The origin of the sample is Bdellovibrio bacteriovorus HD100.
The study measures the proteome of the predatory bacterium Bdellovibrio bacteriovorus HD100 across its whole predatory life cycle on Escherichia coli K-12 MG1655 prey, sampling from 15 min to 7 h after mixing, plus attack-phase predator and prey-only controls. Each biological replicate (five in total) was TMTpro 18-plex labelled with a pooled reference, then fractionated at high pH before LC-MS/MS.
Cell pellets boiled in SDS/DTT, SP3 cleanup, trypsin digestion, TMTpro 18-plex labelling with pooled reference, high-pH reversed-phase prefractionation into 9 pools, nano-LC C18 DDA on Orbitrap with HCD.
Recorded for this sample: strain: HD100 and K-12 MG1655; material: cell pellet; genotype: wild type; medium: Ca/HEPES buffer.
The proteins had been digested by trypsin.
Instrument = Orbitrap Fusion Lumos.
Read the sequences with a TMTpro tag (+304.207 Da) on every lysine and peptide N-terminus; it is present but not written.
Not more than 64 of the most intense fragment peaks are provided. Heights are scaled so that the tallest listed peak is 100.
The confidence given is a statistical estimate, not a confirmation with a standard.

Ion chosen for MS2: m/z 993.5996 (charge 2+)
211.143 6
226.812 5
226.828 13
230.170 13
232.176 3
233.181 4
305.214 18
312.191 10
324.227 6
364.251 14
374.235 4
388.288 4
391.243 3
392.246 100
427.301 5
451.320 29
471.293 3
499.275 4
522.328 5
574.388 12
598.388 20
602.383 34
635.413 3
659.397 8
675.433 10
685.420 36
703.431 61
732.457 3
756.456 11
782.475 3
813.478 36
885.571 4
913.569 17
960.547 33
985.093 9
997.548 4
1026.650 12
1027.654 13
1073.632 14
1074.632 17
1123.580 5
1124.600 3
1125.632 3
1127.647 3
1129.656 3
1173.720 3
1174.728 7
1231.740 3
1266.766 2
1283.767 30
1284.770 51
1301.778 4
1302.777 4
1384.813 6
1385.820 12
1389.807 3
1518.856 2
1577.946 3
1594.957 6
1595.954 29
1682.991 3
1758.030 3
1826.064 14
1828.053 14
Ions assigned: 451.320 [y1], 598.388 [y2], 685.420 [y3], 756.456 [y4], 813.478 [y5], 960.547 [y6], 1073.632 [y7], 1283.767 [y9], 1384.813 [y10], 1594.957 [y12], 392.246 [b1], 602.383 [b3], 703.431 [b4], 913.569 [b6], 1026.650 [b7], 1173.720 [b8], 1301.778 [b10], 471.293 [b2-H2O], 782.475 [b5-H2O], 364.251 [a1], 574.388 [a3], 675.433 [a4], 885.571 [a6], 985.093 [parent-NH3++], 211.143 [internal PL], 312.191 [internal PLT], 324.227 [internal PII], 522.328 [internal PLTPI], 635.413 [internal PLTPII], 305.214 [intact tag], 1027.654 [b7 13C], 1074.632 [y7 13C], 1302.777 [b10 13C]
Potential peptides:
  SPLTPIIFGASFK | 0.99
Elemental formula: C83[13C]14H154N16[15N]4O23; Calculated mass: 1985.1847 Da; Error: -0.0 ppm; Share of listed intensity explained: 71%; Cleavages seen: 10 of 12; From protein: Outer membrane protein beta-barrel domain-containing protein (Bd0293, Q6MR08); Measured neutral mass: 1985.185 Da